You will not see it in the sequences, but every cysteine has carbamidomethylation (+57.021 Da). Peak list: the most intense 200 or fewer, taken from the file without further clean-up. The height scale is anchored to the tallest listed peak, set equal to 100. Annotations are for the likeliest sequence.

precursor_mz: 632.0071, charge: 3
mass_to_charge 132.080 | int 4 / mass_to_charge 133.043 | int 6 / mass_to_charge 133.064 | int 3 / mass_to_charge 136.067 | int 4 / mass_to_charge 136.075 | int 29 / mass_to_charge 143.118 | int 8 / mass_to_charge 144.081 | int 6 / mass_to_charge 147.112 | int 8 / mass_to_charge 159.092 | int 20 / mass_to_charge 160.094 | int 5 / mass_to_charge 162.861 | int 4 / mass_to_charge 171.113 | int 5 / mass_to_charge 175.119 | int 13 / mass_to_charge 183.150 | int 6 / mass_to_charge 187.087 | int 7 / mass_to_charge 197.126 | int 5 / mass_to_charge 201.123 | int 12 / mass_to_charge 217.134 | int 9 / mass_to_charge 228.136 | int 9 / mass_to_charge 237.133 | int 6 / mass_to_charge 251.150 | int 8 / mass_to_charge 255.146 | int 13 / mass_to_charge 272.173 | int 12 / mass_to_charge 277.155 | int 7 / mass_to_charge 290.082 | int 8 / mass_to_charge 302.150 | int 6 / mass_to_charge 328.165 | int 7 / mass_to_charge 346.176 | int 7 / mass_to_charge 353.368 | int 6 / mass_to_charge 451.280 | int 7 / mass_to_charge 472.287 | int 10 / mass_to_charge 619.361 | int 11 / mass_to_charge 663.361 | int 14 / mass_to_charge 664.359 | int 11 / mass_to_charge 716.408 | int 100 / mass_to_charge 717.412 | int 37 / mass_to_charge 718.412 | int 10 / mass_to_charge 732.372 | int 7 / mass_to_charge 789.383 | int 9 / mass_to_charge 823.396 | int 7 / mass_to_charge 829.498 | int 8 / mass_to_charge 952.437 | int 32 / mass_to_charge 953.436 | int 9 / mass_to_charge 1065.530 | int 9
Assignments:
133.043 → C(cam) immonium
143.118 → int(GL-CO)
171.113 → int(GL)
175.119 → y1
201.123 → int(TV)
228.136 → y4-NH3^2
251.150 → b2
255.146 → y2-NH3
272.173 → y2
290.082 → int(CE)
328.165 → int(PFT-H2O)
346.176 → int(PFT)
472.287 → y4
619.361 → y5
663.361 → b6
664.359 → b6 13C
716.408 → y6
717.412 → y6 13C
718.412 → y6 13C2
823.396 → b7
829.498 → y7
952.437 → b8
953.436 → b8 13C
1065.530 → b9
Best candidate: LHNQGLCEIIPFTVPR
Confidence: high, 99%
Alternatives: -
Modified residues: only the fixed ones; Chemical formula: C85H136N24O23S; Precursor mass error: +3.4 ppm; Explained intensity: 70%; Bonds covered: 10 of 15; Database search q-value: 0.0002; From protein: Coronin (RRG08_045481, A0AAE1ADU9); Organism: Elysia crispata

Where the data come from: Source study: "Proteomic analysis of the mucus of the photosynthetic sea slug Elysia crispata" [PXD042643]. Organism(s): Elysia crispata. The digesting enzyme was trypsin. Recorded with HCD fragmentation (instrument: Q Exactive).